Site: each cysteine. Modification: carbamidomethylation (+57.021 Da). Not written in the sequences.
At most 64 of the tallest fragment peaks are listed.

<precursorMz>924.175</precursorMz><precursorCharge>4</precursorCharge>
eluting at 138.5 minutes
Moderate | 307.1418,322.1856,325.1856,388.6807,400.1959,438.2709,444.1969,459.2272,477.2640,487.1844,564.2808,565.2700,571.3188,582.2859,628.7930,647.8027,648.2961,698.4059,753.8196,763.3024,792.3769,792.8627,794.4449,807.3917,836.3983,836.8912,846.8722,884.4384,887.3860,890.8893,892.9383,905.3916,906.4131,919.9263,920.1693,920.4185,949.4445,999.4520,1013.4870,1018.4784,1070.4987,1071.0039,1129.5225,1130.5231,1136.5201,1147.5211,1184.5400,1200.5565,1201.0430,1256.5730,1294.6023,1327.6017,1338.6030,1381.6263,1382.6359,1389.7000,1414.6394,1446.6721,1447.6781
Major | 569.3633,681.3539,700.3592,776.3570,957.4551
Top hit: RVESVEPSENEASKELEPEMEFEIEPDKECK (99%)
Modified residues: only the fixed ones; Chemical formula: C155H245N39O61S2; Cleavages seen: 18 of 30; Protein: Pinin (PNN, Q9H307); Precursor neutral mass: 3692.671 Da; Order not shown by the fragments: R1-V5, P7-S8, N10-E11, K14-E15, P18-E19, M20-E21, P26-D27, K28-E29, C30-K31
What each peak is:
- y2, 307.1418
- y4, 564.2808
- y6, 776.3570
- y6 2+, 388.6807
- y7, 905.3916
- y8, 1018.4784
- y9, 1147.5211
- y10, 1294.6023
- y10 2+, 647.8027
- y14 2+, 890.8893
- b5, 571.3188
- b6, 700.3592
- b8, 884.4384
- b9, 1013.4870
- b11, 1256.5730
- b11 2+, 628.7930
- b12, 1327.6017
- b13, 1414.6394
- b15 2+, 836.3983
- b16 2+, 892.9383
- b17 2+, 957.4551
- b19 2+, 1070.4987
- b21 2+, 1200.5565
- b23 2+, 1338.6030
- y7-H2O, 887.3860
- y7-H2O 2+, 444.1969
- y9-H2O, 1129.5225
- y9-NH3, 1130.5231
- y9-H2O 2+, 565.2700
- p-NH3 4+, 919.9263
- int. EPEM, 487.1844
- p-NH3 4+ M+1, 920.1693
- p-NH3 4+ M+2, 920.4185
- b19 2+ M+1, 1071.0039

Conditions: The sample was obtained from Homo sapiens. The sample: strain: K562; treatment: none (nuclear proteome); extract: nuclear extract, FASP digest; method: label-free, UPS2 spike-in. Precursors were fragmented using HCD.